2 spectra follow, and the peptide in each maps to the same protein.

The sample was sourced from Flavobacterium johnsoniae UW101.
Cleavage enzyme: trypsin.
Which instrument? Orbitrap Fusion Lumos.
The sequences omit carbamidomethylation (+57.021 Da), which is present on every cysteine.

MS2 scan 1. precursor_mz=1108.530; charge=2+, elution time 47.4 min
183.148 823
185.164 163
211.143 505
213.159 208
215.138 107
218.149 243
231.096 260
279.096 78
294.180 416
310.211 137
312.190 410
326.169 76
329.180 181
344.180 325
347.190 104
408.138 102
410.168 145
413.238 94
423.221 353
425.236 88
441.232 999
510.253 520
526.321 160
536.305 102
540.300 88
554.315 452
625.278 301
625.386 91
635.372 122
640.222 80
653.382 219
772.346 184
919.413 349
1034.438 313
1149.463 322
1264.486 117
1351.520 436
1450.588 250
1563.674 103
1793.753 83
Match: VLPITEIVSDN(+0.98)DFFDYEAK - very high, 99%
Assigned peaks: 218.15 (y2), 347.19 (y3), 510.25 (y4), 625.28 (y5), 772.35 (y6), 919.41 (y7), 1034.44 (y8), 1149.46 (y9), 1264.49 (y10), 1351.52 (y11), 1450.59 (y12), 1563.67 (y13), 1793.75 (y15), 213.16 (b2), 310.21 (b3), 653.38 (b6), 329.18 (y3-H2O), 635.37 (b6-H2O), 185.16 (a2), 625.39 (a6), 183.15 (internal LP-CO), 211.14 (internal LP), 215.14 (internal IT), 231.10 (internal TE), 279.10 (internal DY), 294.18 (internal PIT-H2O), 312.19 (internal PIT), 326.17 (internal ITE-H2O), 344.18 (internal ITE), 408.14 (internal DYE), 410.17 (internal DFF), 441.23 (internal PITE), 554.32 (internal PITEI)

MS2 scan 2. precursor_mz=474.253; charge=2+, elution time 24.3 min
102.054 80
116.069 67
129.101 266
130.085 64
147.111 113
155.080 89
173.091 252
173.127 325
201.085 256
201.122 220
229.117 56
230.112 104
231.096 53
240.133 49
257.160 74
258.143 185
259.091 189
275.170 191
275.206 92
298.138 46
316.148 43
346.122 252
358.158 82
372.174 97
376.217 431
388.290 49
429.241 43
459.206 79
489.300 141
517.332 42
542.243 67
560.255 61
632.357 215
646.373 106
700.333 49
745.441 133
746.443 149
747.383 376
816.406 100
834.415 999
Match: ISDE(+14.02)LTQK - high, 90%
Assigned peaks: 147.11 (y1), 275.17 (y2), 376.22 (y3), 489.30 (y4), 632.36 (y5), 747.38 (y6), 834.42 (y7), 201.12 (b2), 316.15 (b3), 459.21 (b4), 129.10 (y1-H2O), 130.09 (y1-NH3), 257.16 (y2-H2O), 258.14 (y2-NH3), 816.41 (y7-H2O), 298.14 (b3-H2O), 173.13 (a2), 230.11 (internal TQ), 231.10 (internal DE(+14.02)-CO), 259.09 (internal DE(+14.02)), 346.12 (internal SDE(+14.02)), 372.17 (internal DE(+14.02)L)

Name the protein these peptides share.
D-alanine--D-alanine ligase (ddl, A5FGN3).

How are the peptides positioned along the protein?
VLPITEIVSDNDFFDYEAK (215-233), ISDELTQK (246-253).

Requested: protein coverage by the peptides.
The protein has 323 residues and they cover 27 of them (8%).